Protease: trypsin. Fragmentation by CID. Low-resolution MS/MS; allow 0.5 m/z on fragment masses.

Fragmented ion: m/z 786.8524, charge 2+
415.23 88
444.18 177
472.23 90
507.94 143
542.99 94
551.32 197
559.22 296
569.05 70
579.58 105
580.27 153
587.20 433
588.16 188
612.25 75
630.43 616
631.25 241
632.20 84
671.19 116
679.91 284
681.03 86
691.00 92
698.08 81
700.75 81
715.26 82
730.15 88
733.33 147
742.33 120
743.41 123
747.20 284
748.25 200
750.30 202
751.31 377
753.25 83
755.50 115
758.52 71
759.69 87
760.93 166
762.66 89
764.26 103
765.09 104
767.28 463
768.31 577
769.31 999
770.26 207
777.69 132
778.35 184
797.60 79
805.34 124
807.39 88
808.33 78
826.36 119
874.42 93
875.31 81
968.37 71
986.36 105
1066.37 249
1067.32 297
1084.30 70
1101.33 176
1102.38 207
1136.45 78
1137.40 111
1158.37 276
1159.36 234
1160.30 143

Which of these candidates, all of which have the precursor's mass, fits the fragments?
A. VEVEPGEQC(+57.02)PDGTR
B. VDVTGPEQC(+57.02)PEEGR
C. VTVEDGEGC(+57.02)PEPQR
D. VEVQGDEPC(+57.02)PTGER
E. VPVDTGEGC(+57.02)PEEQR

Answer: B
Matching the b and y ions to the spectrum gives 1 for A, 15 for B, 1 for C, 1 for D and 4 for E.

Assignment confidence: 99%
Labelled peaks: 630.43 y11²⁺, 587.20 y5, 747.20 y6, 679.91 y12²⁺, 1158.37 y10, 1066.37 b10-NH3, 1159.36 y10 M+1, 551.32 b6-H2O or y9²⁺, 588.16 y5 M+1, 444.18 a5, 1101.33 y9, 777.69 parent-H2O²⁺, 826.36 b8, 986.36 b9, 472.23 b5, 730.15 y6-NH3, 415.23 b4, 698.08 b7, 968.37 b9-H2O, 1084.30 y9-NH3